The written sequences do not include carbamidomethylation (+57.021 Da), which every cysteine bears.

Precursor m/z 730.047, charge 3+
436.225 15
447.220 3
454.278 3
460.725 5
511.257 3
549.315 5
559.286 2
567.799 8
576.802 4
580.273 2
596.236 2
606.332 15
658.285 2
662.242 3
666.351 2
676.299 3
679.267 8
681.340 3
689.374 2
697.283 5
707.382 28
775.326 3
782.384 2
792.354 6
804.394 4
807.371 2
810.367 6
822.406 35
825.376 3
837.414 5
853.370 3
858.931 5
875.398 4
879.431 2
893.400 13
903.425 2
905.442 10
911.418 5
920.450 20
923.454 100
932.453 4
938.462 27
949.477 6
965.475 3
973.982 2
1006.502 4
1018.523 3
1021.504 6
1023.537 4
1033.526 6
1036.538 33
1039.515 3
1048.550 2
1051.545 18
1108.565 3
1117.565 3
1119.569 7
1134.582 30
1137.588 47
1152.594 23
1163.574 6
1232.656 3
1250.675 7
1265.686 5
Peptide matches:
* IKPDPDNGTITITDTGIGMTK, probability 99%
Modifications: none; Calculated monoisotopic mass: 2187.1093 Da; Share of listed intensity explained: 80%; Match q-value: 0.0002; Observed mass: 2187.119 Da; Residues whose order the peaks leave open: I1-K2, P3-D6, N7-G8, G18-T20
Peak identities: 436.225 y4, 549.315 y5, 606.332 y6, 707.382 y7, 822.406 y8, 923.454 y9, 1036.538 y10, 1137.588 y11, 1250.675 y12, 973.982 y19^2, 666.351 b6, 837.414 b8, 938.462 b9, 1051.545 b10, 1152.594 b11, 576.802 b11^2, 1265.686 b12, 1021.504 b20^2, 689.374 y7-H2O, 804.394 y8-H2O, 905.442 y9-H2O, 1018.523 y10-H2O, 1119.569 y11-H2O, 1232.656 y12-H2O, 858.931 y17-H2O^2, 965.475 y19-NH3^2, 920.450 b9-H2O, 460.725 b9-H2O^2, 1033.526 b10-H2O, 1134.582 b11-H2O, 567.799 b11-H2O^2, 596.236 int. PDPDNG

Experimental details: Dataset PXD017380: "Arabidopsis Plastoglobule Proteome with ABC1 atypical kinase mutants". Taxonomy: Arabidopsis thaliana. Experimental condition: strain: Col-0; time: 2.5 weeks growth; medium: soil, 16 hour photoperiod. The peptides come from proteins digested with trypsin. The instrument was Q Exactive.